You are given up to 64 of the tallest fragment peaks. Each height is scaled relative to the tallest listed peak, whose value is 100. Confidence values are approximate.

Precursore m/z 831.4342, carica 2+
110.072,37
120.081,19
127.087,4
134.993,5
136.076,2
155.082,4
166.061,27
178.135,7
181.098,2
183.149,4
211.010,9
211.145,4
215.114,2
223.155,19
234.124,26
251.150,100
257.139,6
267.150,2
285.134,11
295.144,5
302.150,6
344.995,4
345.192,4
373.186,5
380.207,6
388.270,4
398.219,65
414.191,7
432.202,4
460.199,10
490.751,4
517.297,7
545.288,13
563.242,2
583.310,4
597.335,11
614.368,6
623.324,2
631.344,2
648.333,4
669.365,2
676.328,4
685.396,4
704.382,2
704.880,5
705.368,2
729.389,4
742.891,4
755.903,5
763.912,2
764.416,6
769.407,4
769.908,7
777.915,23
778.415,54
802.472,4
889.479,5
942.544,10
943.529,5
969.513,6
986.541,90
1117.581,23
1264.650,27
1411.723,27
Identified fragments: b2 = 251.15, y10 = 986.54, b3 = 398.22, Imm-H = 110.07, y12 = 1264.65, y13 = 1411.72, y11 = 1117.58, Imm-F = 120.08, a2 = 223.16, b4 = 545.29, HF internal = 285.13, y6-NH3 = 597.34, b3-H2O = 380.21, y10-NH3 = 969.51, PGF internal = 302.15, HF-CO internal = 257.14, y6 = 614.37, PGFA internal = 373.19, FF internal = 295.14, y7 = 685.40, b5 = 676.33, PG internal = 155.08, PL-CO internal = 183.15, HFF internal = 432.20, PL internal = 211.15, a5 = 648.33, PG-CO internal = 127.09, HFFM internal = 563.24, y2-NH3 = 215.11, FF-CO internal = 267.15
Top candidate: LHFFMPGFAPLTARG 0.99
Mods: none
Chemical formula: C80H116N20O17S
Explained intensity: 66%
Cleavages seen: 6 of 14
Source protein: Tubulin beta-3 chain (TUBB3, Q13509)
Taxon: Homo sapiens

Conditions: The sample derives from Homo sapiens. Post-mortem brain tissue from a person with dementia was separated by ultracentrifugation into soluble and aggregated (amyloidal plaque) protein fractions to profile their proteomes and protein deamidation. Tryptic peptides of each preparation were fractionated by ERLIC and each fraction analysed by LC-MS/MS. Fragmentation was carried out by HCD.